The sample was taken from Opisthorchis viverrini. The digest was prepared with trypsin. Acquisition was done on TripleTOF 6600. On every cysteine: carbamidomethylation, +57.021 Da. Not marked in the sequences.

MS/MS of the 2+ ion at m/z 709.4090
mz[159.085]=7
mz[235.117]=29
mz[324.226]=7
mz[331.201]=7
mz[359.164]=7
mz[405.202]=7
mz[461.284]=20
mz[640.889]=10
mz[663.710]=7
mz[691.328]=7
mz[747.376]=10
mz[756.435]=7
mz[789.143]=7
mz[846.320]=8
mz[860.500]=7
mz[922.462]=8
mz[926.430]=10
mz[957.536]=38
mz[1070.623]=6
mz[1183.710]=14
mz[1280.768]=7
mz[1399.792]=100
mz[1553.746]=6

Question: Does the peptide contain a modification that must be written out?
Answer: Nope.

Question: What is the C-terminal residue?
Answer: That is arginine (R).

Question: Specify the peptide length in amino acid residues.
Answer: Residue count: 13.

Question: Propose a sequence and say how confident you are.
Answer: HPLIPITVVSEGR 99%

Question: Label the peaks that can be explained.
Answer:
mz,ion
235.117,b2
324.226,int PLI
461.284,b4
640.889,y12(2+)
747.376,y7
860.500,y8
957.536,y9
1070.623,y10
1183.710,y11
1280.768,y12